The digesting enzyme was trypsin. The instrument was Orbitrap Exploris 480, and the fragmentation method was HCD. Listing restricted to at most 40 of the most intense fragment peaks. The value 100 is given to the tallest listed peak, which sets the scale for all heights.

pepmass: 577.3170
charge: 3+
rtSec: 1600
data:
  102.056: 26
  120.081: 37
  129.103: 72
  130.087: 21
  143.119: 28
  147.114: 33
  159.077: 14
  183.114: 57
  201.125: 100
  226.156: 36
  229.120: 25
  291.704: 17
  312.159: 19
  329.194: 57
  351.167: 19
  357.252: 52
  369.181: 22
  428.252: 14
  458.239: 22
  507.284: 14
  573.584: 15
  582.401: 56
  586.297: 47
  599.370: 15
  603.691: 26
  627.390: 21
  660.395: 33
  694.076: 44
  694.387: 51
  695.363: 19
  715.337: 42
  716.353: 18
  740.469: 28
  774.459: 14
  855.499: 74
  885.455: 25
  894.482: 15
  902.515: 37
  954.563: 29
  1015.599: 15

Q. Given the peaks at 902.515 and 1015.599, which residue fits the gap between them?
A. Measured gap 113.084 versus residue mass 113.084: a match to leucine or isoleucine (L/I).

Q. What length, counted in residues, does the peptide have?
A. The peptide is 16 residues long.

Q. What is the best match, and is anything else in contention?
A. KGVLQTFAGLEQEPGR
Confidence in the match: confident
Other candidates: none

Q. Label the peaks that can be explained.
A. 329.194 = y3 | 586.297 = y5 | 715.337 = y6 | 120.081 = F immonium | 902.515 = b9 | 102.056 = E immonium | 885.455 = y8 | 458.239 = y4 | 627.390 = b6 | 1015.599 = b10 | 774.459 = b7

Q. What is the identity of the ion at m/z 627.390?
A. Assignment for m/z 627.390: b6, i.e. the first 6 residues (KGVLQT), charge 1+.

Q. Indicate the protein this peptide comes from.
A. Selenate reductase, YgfK subunit (DEACI_0297, A0A8S0Y4I8), residues 910 to 925.